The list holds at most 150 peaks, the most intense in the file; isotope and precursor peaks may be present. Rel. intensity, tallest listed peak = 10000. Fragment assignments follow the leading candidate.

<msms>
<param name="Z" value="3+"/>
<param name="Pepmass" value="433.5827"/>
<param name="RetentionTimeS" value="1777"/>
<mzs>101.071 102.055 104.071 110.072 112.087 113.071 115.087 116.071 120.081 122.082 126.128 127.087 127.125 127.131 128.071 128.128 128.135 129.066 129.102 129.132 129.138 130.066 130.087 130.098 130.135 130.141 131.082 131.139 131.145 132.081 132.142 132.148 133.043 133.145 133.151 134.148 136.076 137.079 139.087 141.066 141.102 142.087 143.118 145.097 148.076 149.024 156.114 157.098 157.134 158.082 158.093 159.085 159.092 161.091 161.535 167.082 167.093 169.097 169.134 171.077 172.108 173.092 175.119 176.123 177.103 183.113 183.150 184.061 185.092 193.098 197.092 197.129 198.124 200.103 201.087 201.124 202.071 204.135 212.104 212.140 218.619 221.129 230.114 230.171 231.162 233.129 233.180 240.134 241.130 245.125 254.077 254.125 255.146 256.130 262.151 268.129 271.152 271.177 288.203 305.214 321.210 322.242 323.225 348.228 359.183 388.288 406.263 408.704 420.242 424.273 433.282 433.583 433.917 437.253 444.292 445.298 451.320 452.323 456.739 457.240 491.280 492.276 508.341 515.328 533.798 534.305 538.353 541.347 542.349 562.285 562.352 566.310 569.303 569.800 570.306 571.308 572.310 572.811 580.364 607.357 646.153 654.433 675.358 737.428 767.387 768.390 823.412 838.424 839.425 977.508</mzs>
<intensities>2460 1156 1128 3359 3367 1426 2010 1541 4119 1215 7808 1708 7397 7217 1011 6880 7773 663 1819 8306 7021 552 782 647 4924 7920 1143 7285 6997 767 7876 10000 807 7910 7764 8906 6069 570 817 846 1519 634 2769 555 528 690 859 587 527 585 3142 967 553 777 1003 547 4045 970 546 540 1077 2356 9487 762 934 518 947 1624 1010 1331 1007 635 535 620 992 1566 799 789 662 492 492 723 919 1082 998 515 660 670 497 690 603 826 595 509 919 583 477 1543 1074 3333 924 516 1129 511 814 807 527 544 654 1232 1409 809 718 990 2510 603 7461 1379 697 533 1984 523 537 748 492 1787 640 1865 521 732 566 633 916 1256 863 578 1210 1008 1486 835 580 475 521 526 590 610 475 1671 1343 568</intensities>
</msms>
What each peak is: 175.119 = y1 +R, 288.203 = y2 +L, 444.292 = y4 +GV, 607.357 = y5 +Y, 767.387 = y6 +C[+57.0215], 838.424 = y7 +A, 231.162 = b1++ +[+304.2071]-R, 456.739 = b5++, 158.093 = y1-NH3, 271.177 = y2-NH3, 515.328 = b2-NH3, 675.358 = b3-NH3, 433.583 = parent+++, 112.087 = imm R-NH3, 133.043 = imm C(cam), 136.076 = imm Y, 305.214 = whole tag, 126.128 = reporter ion, 127.125 = reporter ion, 127.131 = reporter ion, 128.128 = reporter ion, 128.135 = reporter ion, 129.132 = reporter ion, 129.138 = reporter ion, 130.135 = reporter ion, 130.141 = reporter ion, 131.139 = reporter ion, 131.145 = reporter ion, 132.142 = reporter ion, 132.148 = reporter ion, 133.145 = reporter ion, 133.151 = reporter ion, 134.148 = reporter ion, 137.079 = imm Y 13C, 176.123 = y1 13C, 433.917 = parent+++ 13C, 445.298 = y4 13C, 457.240 = b5++ 13C, 839.425 = y7 13C
Leading candidate: [+304.2071]-RAC[+57.0215]YGVLR (0.99)
Chemical formula: C50[13C]7H96N16[15N]2O14S; Monoisotopic mass: 1297.7250 Da; Backbone bonds with an ion: 7 of 7; Protein match: Small ribosomal subunit protein uS3 (RPS3, P23396); Position in protein: 117-124; Measured neutral mass: 1297.726 Da

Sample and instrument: The sample was sourced from Homo sapiens. The sample: strain: HEK293; material: cells; fraction: 18. The digesting enzyme was trypsin. The peptide ions were fragmented by HCD; the mass spectrometer was Q Exactive.